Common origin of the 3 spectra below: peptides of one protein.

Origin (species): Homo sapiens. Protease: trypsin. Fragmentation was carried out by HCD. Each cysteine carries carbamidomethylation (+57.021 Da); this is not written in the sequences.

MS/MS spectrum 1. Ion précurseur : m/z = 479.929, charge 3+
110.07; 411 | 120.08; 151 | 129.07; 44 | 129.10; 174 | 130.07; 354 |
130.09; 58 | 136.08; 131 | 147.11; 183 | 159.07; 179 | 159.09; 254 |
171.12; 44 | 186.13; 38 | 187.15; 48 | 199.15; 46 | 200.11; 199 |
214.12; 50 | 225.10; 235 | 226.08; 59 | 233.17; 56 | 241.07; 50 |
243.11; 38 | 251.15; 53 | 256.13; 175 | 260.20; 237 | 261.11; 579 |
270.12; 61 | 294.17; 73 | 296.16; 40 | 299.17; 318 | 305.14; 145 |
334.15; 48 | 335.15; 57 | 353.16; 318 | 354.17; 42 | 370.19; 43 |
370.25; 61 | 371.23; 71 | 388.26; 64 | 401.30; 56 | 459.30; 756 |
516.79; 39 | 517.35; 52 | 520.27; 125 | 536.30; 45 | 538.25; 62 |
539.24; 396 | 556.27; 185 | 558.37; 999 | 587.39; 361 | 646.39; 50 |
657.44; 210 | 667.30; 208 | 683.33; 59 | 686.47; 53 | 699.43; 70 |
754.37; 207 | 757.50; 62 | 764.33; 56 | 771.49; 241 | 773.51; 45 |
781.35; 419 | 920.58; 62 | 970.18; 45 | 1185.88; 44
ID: HSQWQNVVAQIK (prob. 99%)
Peaks accounted for: 110.07 Imm-H | 129.10 y_1-H2O | 130.09 y_1-NH3 | 147.11 y_1 | 159.09 Imm-W | 171.12 int VA | 186.13 int NV-CO | 199.15 int VV | 200.11 int AQ | 214.12 int NV | 225.10 b_2 | 243.11 int QN | 260.20 y_2 | 270.12 b_4^2 | 299.17 int VAQ | 334.15 b_5^2 | 335.15 b_3-H2O | 353.16 b_3 | 370.25 y_3-H2O | 371.23 y_3-NH3 | 388.26 y_3 | 459.30 y_4 | 539.24 b_4 | 558.37 y_5 | 657.44 y_6 | 667.30 b_5 | 764.33 b_6-NH3 | 771.49 y_7 | 781.35 b_6

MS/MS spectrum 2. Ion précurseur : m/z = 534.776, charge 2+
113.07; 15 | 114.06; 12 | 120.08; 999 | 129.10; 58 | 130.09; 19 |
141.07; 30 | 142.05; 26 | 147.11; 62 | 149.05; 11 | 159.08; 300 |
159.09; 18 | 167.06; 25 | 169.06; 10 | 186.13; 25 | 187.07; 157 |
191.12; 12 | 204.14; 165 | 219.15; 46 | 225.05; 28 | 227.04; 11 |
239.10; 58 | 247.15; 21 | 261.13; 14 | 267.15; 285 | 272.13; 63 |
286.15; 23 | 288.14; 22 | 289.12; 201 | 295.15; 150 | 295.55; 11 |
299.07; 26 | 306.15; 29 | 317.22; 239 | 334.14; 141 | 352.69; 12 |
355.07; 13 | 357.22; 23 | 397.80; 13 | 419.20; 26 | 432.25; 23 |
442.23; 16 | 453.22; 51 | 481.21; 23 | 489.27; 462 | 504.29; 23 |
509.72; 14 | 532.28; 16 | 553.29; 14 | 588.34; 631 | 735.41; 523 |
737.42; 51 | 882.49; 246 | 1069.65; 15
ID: N(deam)AFFVGDLGK (prob. 99%)
Peaks accounted for: 120.08 Imm-F | 129.10 y_1-H2O | 130.09 y_1-NH3 | 147.11 y_1 | 159.08 a_2 | 169.06 b_2-H2O | 186.13 y_2-H2O | 187.07 b_2 | 204.14 y_2 | 219.15 int FV-CO | 247.15 int FV | 267.15 int FF-CO | 272.13 int VGD | 286.15 int GDL | 295.15 int FF | 306.15 a_3 | 317.22 y_3 | 334.14 b_3 | 419.20 int FVGD | 432.25 y_4 | 453.22 a_4 | 481.21 b_4 | 489.27 y_5 | 588.34 y_6 | 735.41 y_7 | 882.49 y_8

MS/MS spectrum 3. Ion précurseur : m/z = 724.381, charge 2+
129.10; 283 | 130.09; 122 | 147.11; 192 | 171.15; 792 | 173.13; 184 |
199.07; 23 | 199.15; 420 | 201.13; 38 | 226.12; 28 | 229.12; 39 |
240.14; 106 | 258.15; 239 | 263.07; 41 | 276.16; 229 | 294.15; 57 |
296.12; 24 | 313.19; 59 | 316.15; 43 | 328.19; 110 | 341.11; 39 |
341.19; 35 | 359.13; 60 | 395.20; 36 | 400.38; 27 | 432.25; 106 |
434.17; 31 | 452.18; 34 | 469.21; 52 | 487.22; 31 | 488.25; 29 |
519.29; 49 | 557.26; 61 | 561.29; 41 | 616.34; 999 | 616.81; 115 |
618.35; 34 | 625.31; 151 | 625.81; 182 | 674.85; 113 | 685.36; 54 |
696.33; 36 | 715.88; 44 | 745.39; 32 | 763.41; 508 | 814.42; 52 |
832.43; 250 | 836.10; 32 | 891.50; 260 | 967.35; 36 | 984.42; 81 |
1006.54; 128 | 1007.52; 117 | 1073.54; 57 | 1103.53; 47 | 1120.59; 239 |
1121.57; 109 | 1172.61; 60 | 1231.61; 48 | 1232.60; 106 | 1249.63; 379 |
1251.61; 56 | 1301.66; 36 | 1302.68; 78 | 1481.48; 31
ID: VVENDKFPSGVEK (prob. 99%)
Peaks accounted for: 129.10 y_1-H2O | 130.09 y_1-NH3 | 147.11 y_1 | 171.15 a_2 | 199.15 b_2 | 201.13 int VE-CO | 229.12 int VE | 258.15 y_2-H2O | 276.16 y_2 | 328.19 b_3 | 341.11 int END-H2O | 341.19 int PSGV | 359.13 int END | 432.25 y_4 | 487.22 int ENDK | 519.29 y_5 | 557.26 b_5 | 616.34 y_6 | 616.81 y_11-NH3^2 | 625.31 y_11^2 | 625.81 y_11^2 iso1 | 674.85 y_12^2 | 685.36 b_6 | 715.88 prec-NH3^2 | 745.39 y_7-H2O | 763.41 y_7 | 814.42 b_7-H2O | 832.43 b_7 | 891.50 y_8 | 1006.54 y_9 | 1073.54 b_10 | 1120.59 y_10 | 1172.61 b_11 | 1231.61 y_11-H2O | 1232.60 y_11-NH3 | 1249.63 y_11 | 1301.66 b_12

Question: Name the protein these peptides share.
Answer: Antizyme inhibitor 1 (AZIN1, O14977).

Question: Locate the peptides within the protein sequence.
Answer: NAFFVGDLGK (38-47), HSQWQNVVAQIK (52-63), VVENDKFPSGVEK (292-304).

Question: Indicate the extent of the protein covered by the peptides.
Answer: They account for 35 of the protein's 448 residues (8%).